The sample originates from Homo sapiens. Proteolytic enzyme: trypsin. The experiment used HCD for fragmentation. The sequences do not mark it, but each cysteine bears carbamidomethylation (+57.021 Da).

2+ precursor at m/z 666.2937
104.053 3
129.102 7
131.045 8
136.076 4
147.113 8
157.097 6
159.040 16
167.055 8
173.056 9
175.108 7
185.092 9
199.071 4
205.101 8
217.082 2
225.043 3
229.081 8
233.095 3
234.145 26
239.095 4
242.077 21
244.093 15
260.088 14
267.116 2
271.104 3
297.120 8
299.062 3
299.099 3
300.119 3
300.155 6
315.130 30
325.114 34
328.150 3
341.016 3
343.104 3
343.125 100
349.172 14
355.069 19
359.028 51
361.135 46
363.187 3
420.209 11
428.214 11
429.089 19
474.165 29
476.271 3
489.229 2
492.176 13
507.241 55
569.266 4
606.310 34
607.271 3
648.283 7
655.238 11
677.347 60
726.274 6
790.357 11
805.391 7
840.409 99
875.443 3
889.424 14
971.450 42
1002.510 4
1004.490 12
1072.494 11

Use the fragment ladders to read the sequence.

Converting the precursor at m/z 666.2937 (2+) to neutral mass gives 1330.573 Da.

y ions, from the C-terminus, starting at water plus a proton (19.018):
y1 147.113: +128.095 = K
y2 234.145: +87.032 = S
y3 349.172: +115.027 = D
y4 420.209: +71.037 = A
y5 507.241: +87.032 = S
y6 606.310: +99.069 = V
y7 677.347: +71.037 = A
y8 840.409: +163.062 = Y
y9 971.450: +131.041 = M
y10 1072.494: +101.044 = T
Spacing between the final y ion and MH+: 259.09 = a gap that fits C(+57.02) + V, or M + Q (order open)

Take a proton (1.007) as the start and read the b series from the N-terminus:
b1 159.040: +158.033 = D with the terminal +43.01
b2 260.088: +101.048 = T
b3 361.135: +101.047 = T
b4 492.176: +131.041 = M
b5 655.238: +163.062 = Y
b6 726.274: +71.036 = A

The sequence assigned to this spectrum is [Carbamyl]-DTTMYAVSADSK, and its computed mass is 1330.571 Da.

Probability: 99%
Peak identities:
m/z 104.053: imm(M)
m/z 129.102: y(1)-H2O
m/z 131.045: a(1)
m/z 136.076: imm(Y)
m/z 147.113: y(1)
m/z 159.040: b(1)
m/z 205.101: internal TM-CO
m/z 233.095: internal TM
m/z 234.145: y(2)
m/z 242.077: b(2)-H2O
m/z 260.088: b(2)
m/z 343.125: b(3)-H2O
m/z 349.172: y(3)
m/z 361.135: b(3)
m/z 420.209: y(4)
m/z 474.165: b(4)-H2O
m/z 489.229: y(5)-H2O
m/z 492.176: b(4)
m/z 507.241: y(5)
m/z 606.310: y(6)
m/z 655.238: b(5)
m/z 677.347: y(7)
m/z 726.274: b(6)
m/z 840.409: y(8)
m/z 971.450: y(9)
m/z 1072.494: y(10)